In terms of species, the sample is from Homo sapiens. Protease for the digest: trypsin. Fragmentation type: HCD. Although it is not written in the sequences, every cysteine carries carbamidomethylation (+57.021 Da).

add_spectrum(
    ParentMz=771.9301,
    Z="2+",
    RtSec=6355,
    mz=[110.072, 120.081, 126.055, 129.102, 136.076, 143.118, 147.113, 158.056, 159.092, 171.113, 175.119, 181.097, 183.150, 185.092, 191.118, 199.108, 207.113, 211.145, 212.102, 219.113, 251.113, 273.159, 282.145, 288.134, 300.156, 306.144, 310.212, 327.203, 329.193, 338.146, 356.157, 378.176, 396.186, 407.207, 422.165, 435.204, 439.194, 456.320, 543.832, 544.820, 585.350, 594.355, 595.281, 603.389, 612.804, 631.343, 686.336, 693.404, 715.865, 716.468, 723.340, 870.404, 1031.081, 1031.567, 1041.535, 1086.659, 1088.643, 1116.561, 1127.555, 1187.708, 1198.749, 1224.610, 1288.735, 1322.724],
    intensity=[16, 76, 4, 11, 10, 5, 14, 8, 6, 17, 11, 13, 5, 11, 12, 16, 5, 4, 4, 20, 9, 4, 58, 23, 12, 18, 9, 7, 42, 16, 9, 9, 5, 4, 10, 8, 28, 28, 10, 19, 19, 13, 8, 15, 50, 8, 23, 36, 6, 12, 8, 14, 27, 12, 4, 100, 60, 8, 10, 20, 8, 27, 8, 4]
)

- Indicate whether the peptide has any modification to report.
  Yes. Modification entry: carbamylation on the N-terminus.

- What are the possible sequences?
  1. [Carbamyl]-NPTTPSSVIFPLVK - near certain

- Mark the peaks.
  {"immonium F": 120.081, "y1-H2O": 129.102, "y1": 147.113, "b1": 158.056, "PTT-H2O internal": 282.145, "PTT internal": 300.156, "PLV internal": 310.212, "b3-H2O": 338.146, "b3": 356.157, "b4-H2O": 439.194, "y4": 456.320, "y10^2": 543.832, "y11-H2O^2": 585.350, "y11^2": 594.355, "y5": 603.389, "PSSVIF internal": 631.343, "y13^2": 693.404, "y6": 716.468, "y10": 1086.659, "y11": 1187.708, "y12": 1288.735}